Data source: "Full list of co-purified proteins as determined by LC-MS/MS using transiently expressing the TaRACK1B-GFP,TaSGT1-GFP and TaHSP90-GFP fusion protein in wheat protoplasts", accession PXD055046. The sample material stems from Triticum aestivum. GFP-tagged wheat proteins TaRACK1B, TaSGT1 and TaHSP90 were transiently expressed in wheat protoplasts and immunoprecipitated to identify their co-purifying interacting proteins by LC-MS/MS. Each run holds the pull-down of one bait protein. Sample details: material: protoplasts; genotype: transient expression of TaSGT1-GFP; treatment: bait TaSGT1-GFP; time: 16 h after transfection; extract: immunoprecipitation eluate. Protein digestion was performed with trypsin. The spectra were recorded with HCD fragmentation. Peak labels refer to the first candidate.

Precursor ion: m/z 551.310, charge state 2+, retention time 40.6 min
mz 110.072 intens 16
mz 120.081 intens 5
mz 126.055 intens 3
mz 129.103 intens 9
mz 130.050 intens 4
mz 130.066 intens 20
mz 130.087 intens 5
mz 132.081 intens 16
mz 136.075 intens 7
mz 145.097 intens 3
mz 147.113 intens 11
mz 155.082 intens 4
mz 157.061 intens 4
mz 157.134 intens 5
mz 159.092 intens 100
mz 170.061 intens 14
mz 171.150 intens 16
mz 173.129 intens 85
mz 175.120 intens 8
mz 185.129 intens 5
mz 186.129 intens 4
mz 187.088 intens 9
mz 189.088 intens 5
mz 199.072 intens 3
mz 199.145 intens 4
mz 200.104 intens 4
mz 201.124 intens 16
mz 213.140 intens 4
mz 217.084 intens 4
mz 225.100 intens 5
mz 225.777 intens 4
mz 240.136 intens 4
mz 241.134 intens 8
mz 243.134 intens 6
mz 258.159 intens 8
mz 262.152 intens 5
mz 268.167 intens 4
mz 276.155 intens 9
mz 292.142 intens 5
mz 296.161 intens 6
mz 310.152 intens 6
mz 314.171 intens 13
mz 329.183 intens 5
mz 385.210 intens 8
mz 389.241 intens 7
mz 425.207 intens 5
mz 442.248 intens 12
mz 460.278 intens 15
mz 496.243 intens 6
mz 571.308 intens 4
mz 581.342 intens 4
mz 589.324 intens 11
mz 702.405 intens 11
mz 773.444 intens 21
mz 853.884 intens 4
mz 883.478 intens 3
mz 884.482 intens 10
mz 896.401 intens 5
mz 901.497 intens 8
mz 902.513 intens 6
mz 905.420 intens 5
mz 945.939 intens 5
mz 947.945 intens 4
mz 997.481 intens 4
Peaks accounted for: 147.113 = y1 +K; 276.155 = y2 +E; 389.241 = y3 +L; 460.278 = y4 +A; 589.324 = y5 +E; 702.405 = y6 +L; 773.444 = y7 +A; 901.497 = y8 +Q; 201.124 = b2 +SL; 329.183 = b3 +Q; 129.103 = y1-H2O; 130.087 = y1-NH3; 571.308 = y5-H2O; 884.482 = y8-NH3; 442.248 = y8-H2O²⁺; 173.129 = a2; 296.161 = int(ALE-H2O); 314.171 = int(ALE); 385.210 = int(ALEA)
Putative peptide: SLQALEALEK (prob. 0.50) or SLQALEAIEK (prob. 0.50)
The sequence fits with Ile and with Leu.